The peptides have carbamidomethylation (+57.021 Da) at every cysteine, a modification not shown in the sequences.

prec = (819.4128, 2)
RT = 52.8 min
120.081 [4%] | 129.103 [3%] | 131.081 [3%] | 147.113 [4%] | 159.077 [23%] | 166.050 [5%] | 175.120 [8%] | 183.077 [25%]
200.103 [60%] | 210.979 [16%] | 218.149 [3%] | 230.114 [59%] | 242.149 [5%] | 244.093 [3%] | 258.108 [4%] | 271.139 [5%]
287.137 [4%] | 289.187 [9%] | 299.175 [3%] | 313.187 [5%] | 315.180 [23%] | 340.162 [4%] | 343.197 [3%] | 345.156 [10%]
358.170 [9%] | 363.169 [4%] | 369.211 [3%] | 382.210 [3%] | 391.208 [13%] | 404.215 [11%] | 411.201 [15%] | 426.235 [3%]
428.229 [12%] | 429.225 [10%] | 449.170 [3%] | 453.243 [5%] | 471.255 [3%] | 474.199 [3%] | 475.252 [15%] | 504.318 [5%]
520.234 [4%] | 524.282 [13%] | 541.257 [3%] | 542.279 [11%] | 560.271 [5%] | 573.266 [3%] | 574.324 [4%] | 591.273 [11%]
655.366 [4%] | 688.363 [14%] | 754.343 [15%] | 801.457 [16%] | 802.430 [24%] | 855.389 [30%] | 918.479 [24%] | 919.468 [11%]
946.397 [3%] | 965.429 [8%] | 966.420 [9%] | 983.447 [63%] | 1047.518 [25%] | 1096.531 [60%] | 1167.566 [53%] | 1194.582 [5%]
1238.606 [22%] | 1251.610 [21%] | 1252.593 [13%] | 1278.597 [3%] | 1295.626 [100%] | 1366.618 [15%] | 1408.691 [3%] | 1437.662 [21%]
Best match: TGAIGAAIQTYAESER [0.99]
Mods: none | Molecular formula: C69H112N20O26 | Monoisotopic mass: 1636.8057 Da | Mass error: +3.3 ppm | Intensity explained: 51% | Bond coverage: 12 of 15 | Protein: Methionine aminopeptidase (map, Q57CL4) | Residues the ladder does not order: T1-G2, E13-E15
Annotation:
1295.63: y12+
983.45: y8+
1096.53: y9+
230.11: b3+
1167.57: y10+
855.39: y7+
159.08: b2+
1238.61: y11+
754.34: y6+
524.28: b7-H2O+
591.27: y5+
966.42: y8-NH3+
175.12: y1+
965.43: y8-H2O+
242.15: int. IQ
453.24: b6-H2O+
313.19: int. AIQ
287.14: y2-NH3+
520.23: y4+
1408.69: y13+
573.27: y5-H2O+
299.18: int. GAIG
343.20: b4+
382.21: b5-H2O+
1278.60: y12-NH3+
471.26: b6+
131.08: a2+
Likely also present: AQADGFEVMNVADAAK, charge 2, m/z 818.89; its peaks: y1+ 147.11, b2+ 200.10, y2+ 218.15, b3+ 271.14, y3+ 289.19, y4+ 404.22, y5+ 475.25, y6+ 574.32, y7+ 688.36, y9+ 918.48, y10+ 1047.52, y11+ 1194.58, y12+ 1251.61, y14+ 1437.66

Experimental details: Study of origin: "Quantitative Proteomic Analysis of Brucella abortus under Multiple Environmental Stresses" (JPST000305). The sample was taken from Brucella abortus. Experimental condition: strain: 104-M; material: cells. Proteins were proteolysed with trypsin. Mass spectrometer: Q Exactive.